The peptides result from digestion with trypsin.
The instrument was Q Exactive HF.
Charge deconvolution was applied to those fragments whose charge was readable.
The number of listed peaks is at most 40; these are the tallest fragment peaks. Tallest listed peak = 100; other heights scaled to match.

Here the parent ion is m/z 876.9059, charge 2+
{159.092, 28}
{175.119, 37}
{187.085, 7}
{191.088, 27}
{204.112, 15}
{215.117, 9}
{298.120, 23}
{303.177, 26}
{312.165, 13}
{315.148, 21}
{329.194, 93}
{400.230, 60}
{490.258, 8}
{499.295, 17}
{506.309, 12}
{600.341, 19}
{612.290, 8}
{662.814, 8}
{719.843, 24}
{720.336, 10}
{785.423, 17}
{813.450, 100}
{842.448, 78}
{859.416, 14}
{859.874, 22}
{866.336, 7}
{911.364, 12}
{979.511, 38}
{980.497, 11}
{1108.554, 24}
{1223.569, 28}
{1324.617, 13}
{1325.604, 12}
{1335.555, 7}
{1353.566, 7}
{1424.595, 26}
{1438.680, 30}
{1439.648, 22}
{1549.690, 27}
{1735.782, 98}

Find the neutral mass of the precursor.
1751.797 Da, the result of (m/z minus 1.00728) times 2.

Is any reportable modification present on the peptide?
No, nothing to report.

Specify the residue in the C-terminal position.
R, arginine.

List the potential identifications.
WQNTDEHGNATVAPGR
Estimated confidence: firm, 99%

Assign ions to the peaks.
329.194 = y3, 842.448 = y9, 400.230 = y4, 979.511 = y10, 175.119 = y1, 1438.680 = y14, 1223.569 = y12, 159.092 = imm. W, 1549.690 = y15-NH3, 1424.595 = b13, 719.843 = y14 2+, 1108.554 = y11, 298.120 = b2-NH3, 315.148 = b2, 600.341 = y6, 785.423 = y8, 499.295 = y5, 312.165 = y3-NH3, 1324.617 = y13, 911.364 = b7, 215.117 = y2-NH3, 662.814 = y13 2+, 612.290 = y12 2+, 490.258 = y10 2+, 1335.555 = b12-H2O, 1353.566 = b12

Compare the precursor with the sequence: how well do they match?
Theoretical m/z = 876.9061, thus error = -0.2 ppm.

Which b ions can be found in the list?
b2, b7, b12 and b13.

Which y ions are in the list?
y1, y3, y4, y5, y6, y8, y9, y10, y11, y12, y13 and y14.

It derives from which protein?
Activator of Hsp90 ATPase homologue 1/2-like C-terminal domain-containing protein (SRIMR7_21735, A0ABY3Z4T7), residues 67 to 82.